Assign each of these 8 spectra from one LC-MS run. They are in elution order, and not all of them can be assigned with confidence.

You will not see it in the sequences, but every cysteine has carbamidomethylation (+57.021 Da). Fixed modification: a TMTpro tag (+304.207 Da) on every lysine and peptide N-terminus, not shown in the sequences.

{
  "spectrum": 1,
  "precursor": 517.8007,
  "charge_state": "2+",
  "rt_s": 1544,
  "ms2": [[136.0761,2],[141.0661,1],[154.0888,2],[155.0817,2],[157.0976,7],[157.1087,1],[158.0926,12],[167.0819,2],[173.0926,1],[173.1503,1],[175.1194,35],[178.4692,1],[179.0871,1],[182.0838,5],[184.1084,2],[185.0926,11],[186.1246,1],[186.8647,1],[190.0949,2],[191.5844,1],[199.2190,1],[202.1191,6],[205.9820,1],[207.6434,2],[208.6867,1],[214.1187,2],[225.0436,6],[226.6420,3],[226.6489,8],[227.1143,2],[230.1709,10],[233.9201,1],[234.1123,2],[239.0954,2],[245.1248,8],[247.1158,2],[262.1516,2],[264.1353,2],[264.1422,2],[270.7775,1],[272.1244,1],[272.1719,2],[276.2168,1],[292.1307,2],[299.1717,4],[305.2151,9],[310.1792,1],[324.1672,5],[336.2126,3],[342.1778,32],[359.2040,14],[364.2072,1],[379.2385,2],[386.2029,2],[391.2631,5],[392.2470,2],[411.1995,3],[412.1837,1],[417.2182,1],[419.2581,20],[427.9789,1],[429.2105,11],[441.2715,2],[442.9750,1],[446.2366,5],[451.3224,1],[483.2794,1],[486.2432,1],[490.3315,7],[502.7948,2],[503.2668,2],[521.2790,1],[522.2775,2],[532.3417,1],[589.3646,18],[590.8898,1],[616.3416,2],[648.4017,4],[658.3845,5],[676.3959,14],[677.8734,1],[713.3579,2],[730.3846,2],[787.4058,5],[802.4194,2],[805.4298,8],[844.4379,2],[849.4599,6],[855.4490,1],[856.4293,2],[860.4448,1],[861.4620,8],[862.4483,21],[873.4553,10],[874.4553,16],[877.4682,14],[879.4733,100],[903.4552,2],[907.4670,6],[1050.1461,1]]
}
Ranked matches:
* NVASPSR (confidence 0.50)
Peak assignments:
y_1 175.1194
y_2 262.1516
y_3 359.2040
y_4 446.2366
y_6 616.3416
b_1 419.2581
b_3 589.3646
b_4 676.3959
y_1-18 157.1087
y_1-17 158.0926
y_2-17 245.1248
y_3-17 342.1778
y_4-17 429.2105
b_4-18 658.3845
a_1 391.2631
a_2 490.3315
a_4 648.4017
SPS internal 272.1244
whole tag 305.2151

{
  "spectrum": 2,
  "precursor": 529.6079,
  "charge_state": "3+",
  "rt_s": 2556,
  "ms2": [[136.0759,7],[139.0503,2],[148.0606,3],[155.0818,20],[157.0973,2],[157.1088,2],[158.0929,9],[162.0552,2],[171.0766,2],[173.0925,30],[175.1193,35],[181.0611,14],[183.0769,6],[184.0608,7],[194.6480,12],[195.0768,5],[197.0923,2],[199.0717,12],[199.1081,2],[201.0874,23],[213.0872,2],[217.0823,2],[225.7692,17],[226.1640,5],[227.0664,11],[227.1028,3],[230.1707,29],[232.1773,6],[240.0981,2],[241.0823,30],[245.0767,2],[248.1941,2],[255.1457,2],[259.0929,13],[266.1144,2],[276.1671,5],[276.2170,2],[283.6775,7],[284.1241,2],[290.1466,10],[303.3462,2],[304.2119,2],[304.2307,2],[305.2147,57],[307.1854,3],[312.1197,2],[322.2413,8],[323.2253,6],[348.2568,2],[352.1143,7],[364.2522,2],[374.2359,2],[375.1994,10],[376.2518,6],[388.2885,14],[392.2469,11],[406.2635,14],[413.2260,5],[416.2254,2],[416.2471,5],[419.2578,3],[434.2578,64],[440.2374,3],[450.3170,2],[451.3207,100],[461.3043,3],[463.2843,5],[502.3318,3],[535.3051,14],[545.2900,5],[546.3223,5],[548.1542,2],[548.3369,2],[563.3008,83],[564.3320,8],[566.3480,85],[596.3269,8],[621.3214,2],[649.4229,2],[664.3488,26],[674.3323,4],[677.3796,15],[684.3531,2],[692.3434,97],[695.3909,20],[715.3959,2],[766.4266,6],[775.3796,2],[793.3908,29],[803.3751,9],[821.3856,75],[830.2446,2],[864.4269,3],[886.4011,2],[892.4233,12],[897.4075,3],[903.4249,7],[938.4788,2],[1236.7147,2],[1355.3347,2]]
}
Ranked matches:
* EEEEAEDK (confidence 0.95)
Peak assignments:
y_1 451.3207
y_1^2+ 226.1640
y_2 566.3480
y_2^2+ 283.6775
y_3 695.3909
y_4 766.4266
b_1 434.2578
b_2 563.3008
b_3 692.3434
b_4 821.3856
b_5 892.4233
y_2-18 548.3369
y_3-18 677.3796
b_2-18 545.2900
b_3-18 674.3323
b_4-18 803.3751
a_1 406.2635
a_2 535.3051
a_3 664.3488
a_4 793.3908
a_5 864.4269
EA-28 internal 173.0925
EA-18 internal 183.0769
EA internal 201.0874
ED-28 internal 217.0823
ED-18 internal 227.0664
EE-18 internal 241.0823
ED internal 245.0767
EE internal 259.0929
whole tag 305.2147

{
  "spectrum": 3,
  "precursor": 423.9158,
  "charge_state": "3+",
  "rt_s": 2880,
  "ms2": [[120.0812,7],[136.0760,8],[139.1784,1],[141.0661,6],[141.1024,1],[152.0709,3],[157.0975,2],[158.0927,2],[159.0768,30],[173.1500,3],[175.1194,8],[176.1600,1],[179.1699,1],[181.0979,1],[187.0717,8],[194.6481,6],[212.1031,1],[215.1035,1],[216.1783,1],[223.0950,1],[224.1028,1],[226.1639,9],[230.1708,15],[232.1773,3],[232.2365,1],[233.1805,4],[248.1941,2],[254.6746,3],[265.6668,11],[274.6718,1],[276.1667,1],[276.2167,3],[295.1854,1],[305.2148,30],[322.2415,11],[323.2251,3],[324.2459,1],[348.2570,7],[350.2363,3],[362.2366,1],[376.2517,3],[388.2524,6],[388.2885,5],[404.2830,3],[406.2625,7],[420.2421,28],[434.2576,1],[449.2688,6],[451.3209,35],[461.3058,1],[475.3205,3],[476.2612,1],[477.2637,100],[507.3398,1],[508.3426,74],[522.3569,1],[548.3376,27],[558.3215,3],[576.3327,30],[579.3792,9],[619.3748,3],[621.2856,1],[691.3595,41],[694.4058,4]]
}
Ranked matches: not identified

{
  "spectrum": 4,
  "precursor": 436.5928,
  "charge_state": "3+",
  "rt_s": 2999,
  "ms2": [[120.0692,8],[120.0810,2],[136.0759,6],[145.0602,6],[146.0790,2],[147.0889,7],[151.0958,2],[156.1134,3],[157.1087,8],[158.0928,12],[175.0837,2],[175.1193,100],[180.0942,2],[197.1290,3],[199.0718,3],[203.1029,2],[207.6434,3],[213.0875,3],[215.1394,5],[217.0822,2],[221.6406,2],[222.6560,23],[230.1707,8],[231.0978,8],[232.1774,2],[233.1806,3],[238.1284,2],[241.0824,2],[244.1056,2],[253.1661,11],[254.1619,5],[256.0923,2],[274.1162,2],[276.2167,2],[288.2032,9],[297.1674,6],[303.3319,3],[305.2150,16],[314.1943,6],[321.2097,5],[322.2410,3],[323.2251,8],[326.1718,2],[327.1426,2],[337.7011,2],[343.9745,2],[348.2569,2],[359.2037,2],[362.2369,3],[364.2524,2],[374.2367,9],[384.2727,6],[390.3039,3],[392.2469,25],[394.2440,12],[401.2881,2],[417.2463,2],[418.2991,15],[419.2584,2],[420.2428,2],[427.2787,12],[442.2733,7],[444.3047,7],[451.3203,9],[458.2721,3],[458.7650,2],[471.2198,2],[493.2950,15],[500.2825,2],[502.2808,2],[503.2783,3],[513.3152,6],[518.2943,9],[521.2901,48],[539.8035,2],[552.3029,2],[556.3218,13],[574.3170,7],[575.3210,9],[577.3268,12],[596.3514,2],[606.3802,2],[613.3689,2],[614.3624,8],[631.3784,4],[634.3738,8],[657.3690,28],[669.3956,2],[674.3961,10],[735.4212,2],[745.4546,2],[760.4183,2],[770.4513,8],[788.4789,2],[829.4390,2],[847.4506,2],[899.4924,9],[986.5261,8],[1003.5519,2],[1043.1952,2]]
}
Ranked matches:
* SEITELRR (confidence 0.85)
Peak assignments:
y_1 175.1193
y_3 444.3047
y_3^2+ 222.6560
y_5 674.3961
y_5^2+ 337.7011
y_6^2+ 394.2440
y_7^2+ 458.7650
b_1 392.2469
b_2 521.2901
b_3 634.3738
b_4 735.4212
y_1-18 157.1087
y_1-17 158.0928
y_2-17 314.1943
y_3-17 427.2787
y_4-17 556.3218
y_5-17 657.3690
y_6-17 770.4513
y_7-17 899.4924
b_2-18 503.2783
a_1 364.2524
a_2 493.2950
a_3 606.3802
IT-18 internal 197.1290
TE-28 internal 203.1029
TE-18 internal 213.0875
IT internal 215.1394
TE internal 231.0978
TELR internal 500.2825
whole tag 305.2150

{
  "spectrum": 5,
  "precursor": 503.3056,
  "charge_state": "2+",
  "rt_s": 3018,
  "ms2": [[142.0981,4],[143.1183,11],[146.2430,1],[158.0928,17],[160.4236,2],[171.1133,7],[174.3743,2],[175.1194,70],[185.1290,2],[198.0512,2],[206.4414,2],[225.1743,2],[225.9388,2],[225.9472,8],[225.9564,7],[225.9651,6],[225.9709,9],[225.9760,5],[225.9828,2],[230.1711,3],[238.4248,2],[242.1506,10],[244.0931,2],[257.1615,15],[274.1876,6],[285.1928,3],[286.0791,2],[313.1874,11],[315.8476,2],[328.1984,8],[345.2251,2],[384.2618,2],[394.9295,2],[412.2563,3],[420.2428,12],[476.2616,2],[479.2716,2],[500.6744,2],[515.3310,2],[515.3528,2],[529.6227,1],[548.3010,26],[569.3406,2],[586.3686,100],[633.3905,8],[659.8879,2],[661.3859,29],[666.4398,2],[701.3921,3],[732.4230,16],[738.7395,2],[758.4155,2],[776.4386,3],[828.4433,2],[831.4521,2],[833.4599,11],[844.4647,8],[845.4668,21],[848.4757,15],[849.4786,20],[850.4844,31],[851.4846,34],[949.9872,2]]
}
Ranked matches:
* DAGLAVR (confidence 0.85)
Peak assignments:
y_1 175.1194
y_2 274.1876
y_3 345.2251
y_5 515.3310
y_6 586.3686
b_1 420.2428
b_3 548.3010
b_4 661.3859
b_5 732.4230
y_1-17 158.0928
y_2-17 257.1615
y_3-17 328.1984
y_6-17 569.3406
a_4 633.3905
GL-28 internal 143.1183
GL internal 171.1133
LA internal 185.1290
AGL internal 242.1506
AGLA internal 313.1874

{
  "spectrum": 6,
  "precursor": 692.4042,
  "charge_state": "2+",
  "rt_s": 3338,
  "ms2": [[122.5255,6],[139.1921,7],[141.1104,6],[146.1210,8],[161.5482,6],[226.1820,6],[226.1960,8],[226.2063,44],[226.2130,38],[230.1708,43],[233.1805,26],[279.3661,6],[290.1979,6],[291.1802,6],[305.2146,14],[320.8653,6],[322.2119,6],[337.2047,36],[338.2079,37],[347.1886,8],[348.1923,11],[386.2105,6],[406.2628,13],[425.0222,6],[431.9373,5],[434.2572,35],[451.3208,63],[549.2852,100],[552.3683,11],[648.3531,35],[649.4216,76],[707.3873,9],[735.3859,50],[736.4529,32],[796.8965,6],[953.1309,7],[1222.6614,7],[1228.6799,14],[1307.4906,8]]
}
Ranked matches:
* EDVSPTK (confidence 0.90)
Peak assignments:
y_1 451.3208
y_2 552.3683
y_3 649.4216
y_4 736.4529
b_1 434.2572
b_2 549.2852
b_3 648.3531
b_4 735.3859
a_1 406.2628
a_4 707.3873
whole tag 305.2146

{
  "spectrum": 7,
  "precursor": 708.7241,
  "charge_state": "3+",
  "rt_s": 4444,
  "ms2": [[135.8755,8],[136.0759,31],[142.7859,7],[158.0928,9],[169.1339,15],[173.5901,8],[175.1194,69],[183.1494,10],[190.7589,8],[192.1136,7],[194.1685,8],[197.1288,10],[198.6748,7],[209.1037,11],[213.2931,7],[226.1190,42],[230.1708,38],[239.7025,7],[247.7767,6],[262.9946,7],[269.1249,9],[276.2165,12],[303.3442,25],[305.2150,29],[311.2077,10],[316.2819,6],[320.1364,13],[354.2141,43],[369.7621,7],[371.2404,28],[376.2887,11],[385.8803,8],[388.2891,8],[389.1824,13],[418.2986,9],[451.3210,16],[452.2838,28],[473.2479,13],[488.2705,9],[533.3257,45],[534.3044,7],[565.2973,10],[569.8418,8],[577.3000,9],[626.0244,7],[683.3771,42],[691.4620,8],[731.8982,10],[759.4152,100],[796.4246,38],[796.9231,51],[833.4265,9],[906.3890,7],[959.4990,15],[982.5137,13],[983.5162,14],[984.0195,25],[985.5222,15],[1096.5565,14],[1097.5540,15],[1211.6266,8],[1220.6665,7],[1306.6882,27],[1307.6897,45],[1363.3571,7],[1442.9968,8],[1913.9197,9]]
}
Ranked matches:
* LDERPIHAEPQYPVR (confidence 0.99)
Peak assignments:
y_1 175.1194
y_3 371.2404
y_4 534.3044
y_6 759.4152
y_8 959.4990
y_9 1096.5565
y_11 1306.6882
y_12^3+ 488.2705
y_13^2+ 796.4246
b_1 418.2986
b_2 533.3257
b_9^2+ 683.3771
b_10^2+ 731.8982
y_1-17 158.0928
y_3-17 354.2141
PV-28 internal 169.1339
PV internal 197.1288
HA internal 209.1037
PQ internal 226.1190
PQY internal 389.1824
immonium Y 136.0759
whole tag 305.2150
y_13^2+ M+1 796.9231
y_9 M+1 1097.5540

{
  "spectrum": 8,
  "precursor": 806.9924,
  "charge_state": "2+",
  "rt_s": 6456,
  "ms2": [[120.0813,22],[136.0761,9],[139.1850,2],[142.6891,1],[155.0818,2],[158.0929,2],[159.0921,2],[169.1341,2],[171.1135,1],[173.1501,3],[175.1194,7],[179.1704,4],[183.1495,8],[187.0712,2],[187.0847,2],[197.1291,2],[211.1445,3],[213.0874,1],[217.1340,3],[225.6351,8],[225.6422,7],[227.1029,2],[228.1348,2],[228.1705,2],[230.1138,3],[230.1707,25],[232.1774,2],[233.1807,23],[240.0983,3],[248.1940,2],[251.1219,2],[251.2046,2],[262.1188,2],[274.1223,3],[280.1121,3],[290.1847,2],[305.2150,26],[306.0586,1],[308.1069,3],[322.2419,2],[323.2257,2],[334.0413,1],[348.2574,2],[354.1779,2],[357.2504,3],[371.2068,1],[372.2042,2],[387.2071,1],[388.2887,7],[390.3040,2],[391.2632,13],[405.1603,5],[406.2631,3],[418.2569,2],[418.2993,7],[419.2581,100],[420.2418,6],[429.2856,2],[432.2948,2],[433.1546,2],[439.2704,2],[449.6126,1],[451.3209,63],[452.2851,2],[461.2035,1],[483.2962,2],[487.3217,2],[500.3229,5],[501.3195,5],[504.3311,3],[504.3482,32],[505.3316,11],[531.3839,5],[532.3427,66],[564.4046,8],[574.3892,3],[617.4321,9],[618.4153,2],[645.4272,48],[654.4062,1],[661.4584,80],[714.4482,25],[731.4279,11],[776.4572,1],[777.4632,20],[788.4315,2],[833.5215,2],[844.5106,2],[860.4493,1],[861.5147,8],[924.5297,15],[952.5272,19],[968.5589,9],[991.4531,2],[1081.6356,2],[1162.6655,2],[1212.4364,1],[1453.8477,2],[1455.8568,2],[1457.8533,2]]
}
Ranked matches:
* NILCFPIK (confidence 0.65)
Peak assignments:
y_1 451.3209
y_2 564.4046
y_3 661.4584
y_5 968.5589
y_6 1081.6356
b_1 419.2581
b_2 532.3427
b_3 645.4272
b_5 952.5272
b_7 1162.6655
b_4-17 788.4315
a_1 391.2632
a_2 504.3482
a_3 617.4321
a_5 924.5297
PI-28 internal 183.1495
PI internal 211.1445
LC internal 274.1223
CF-28 internal 280.1121
CF internal 308.1069
ILC internal 387.2071
CFP internal 405.1603
immonium F 120.0813
whole tag 305.2150

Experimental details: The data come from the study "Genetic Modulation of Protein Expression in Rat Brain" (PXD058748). Organism of origin: Rattus norvegicus. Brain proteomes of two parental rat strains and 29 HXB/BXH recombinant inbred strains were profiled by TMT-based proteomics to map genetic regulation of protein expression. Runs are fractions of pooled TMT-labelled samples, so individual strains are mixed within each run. Sample details: material: whole brain. Proteins were proteolysed with trypsin. These are HCD spectra acquired on Orbitrap Fusion.